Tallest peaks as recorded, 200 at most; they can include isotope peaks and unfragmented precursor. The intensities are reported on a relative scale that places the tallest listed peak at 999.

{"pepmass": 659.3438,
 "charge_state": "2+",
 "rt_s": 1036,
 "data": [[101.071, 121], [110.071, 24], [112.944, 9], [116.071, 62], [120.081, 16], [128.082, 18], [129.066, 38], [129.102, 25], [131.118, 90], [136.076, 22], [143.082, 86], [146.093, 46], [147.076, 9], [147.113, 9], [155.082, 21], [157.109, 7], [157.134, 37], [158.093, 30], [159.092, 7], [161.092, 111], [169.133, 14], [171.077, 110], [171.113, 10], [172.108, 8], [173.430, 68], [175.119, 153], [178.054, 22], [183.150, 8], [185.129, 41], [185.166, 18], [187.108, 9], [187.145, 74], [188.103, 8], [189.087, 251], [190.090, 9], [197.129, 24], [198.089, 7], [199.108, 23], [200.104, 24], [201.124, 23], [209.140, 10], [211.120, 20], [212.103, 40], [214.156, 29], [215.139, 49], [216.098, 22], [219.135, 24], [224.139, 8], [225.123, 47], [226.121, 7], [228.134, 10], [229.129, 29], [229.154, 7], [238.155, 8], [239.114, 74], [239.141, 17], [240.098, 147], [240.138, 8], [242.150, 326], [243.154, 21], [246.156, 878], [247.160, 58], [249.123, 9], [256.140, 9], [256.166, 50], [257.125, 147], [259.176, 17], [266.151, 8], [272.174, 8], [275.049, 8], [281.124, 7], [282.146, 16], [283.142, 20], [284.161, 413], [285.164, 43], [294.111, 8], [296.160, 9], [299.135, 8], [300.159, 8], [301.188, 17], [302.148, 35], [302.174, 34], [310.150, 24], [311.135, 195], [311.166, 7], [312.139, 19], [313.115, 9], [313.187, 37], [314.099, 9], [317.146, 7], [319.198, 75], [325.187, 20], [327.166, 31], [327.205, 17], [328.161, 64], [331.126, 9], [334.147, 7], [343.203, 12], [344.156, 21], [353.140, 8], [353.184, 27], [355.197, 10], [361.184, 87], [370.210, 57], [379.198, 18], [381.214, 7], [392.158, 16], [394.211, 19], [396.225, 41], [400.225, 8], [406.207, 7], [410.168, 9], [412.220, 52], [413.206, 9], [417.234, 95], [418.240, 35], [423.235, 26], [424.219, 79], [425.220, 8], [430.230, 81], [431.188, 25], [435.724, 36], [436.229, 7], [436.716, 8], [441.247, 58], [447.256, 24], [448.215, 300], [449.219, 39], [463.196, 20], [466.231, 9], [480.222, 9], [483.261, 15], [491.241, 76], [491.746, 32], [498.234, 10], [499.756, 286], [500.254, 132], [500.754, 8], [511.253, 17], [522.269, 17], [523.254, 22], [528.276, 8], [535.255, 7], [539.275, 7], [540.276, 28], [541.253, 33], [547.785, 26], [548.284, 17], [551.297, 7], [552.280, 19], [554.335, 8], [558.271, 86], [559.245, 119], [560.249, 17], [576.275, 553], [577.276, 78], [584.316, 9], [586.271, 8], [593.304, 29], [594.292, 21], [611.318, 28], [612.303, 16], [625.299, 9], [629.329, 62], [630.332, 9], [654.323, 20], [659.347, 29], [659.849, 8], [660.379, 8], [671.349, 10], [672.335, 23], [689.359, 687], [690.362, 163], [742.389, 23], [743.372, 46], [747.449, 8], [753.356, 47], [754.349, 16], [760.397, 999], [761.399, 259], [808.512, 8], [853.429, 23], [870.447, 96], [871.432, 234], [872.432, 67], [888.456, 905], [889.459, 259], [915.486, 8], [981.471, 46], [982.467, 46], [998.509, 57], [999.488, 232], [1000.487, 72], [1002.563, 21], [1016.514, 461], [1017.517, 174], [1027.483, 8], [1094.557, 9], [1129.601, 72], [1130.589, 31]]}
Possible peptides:
1) STIQQALQSDAR 99%
Monoisotopic mass: 1316.6684 Da
Error: +3.5 ppm
Matched intensity: 77%
Backbone bonds with an ion: 10 of 11
Residues whose order the peaks leave open: S1-T2
Ion assignments:
m/z 101.071: immonium Q
m/z 157.109: y1-18
m/z 157.134: internal-AL-28
m/z 158.093: y1-17
m/z 161.092: a2
m/z 171.077: b2-18
m/z 172.108: internal-QA-28
m/z 175.119: y1
m/z 185.129: internal-AL
m/z 187.145: internal-TI-28
m/z 188.103: internal-QS-28
m/z 189.087: b2
m/z 190.090: b2 iso1
m/z 197.129: internal-TI-18
m/z 198.089: internal-QS-18
m/z 200.104: internal-QA
m/z 214.156: internal-IQ-28
m/z 215.139: internal-TI
m/z 216.098: internal-QS
m/z 229.129: y2-17
m/z 242.150: internal-IQ
m/z 243.154: internal-IQ iso1
m/z 246.156: y2
m/z 247.160: y2 iso1
m/z 257.125: internal-QQ
m/z 284.161: b3-18
m/z 285.164: b3-18 iso1
m/z 302.174: b3
m/z 313.115: internal-QSD-18
m/z 313.187: internal-QAL
m/z 328.161: internal-QQA
m/z 331.126: internal-QSD
m/z 344.156: y3-17
m/z 361.184: y3
m/z 370.210: internal-IQQ
m/z 412.220: b4-18
m/z 413.206: b4-17
m/z 430.230: b4
m/z 431.188: y4-17
m/z 435.724: y8-18^2
m/z 436.229: y8-18^2 iso1
m/z 441.247: internal-IQQA
m/z 448.215: y4
m/z 449.219: y4 iso1
m/z 499.756: y9-18^2
m/z 500.254: y9-18^2 iso1
m/z 500.754: y9-18^2 iso2
m/z 540.276: b5-18
m/z 559.245: y5-17
m/z 560.249: y5-17 iso1
m/z 576.275: y5
m/z 577.276: y5 iso1
m/z 611.318: b6-18
m/z 612.303: b6-17
m/z 629.329: b6
m/z 630.332: b6 iso1
m/z 659.347: precursor^2
m/z 659.849: precursor^2 iso1
m/z 671.349: y6-18
m/z 672.335: y6-17
m/z 689.359: y6
m/z 690.362: y6 iso1
m/z 742.389: y7-18
m/z 743.372: y7-17
m/z 760.397: y7
m/z 761.399: y7 iso1
m/z 870.447: y8-18
m/z 871.432: y8-17
m/z 872.432: y8-17 iso1
m/z 888.456: y8
m/z 889.459: y8 iso1
m/z 998.509: y9-18
m/z 999.488: y9-17
m/z 1000.487: y9-17 iso1
m/z 1016.514: y9
m/z 1017.517: y9 iso1
m/z 1129.601: y10

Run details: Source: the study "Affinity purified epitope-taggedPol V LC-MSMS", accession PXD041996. Sampled organism(s): Arabidopsis thaliana. Sample conditions: strain: T87 cell line; material: cultured cells; genotype: stably expressing 3xFLAG-10xHis-NRPE1 and GFP; extract: anti-FLAG affinity purified Pol V complex; medium: JPL3 medium. The proteins were cleaved with trypsin. Fragment spectra were generated by HCD and measured on Q Exactive.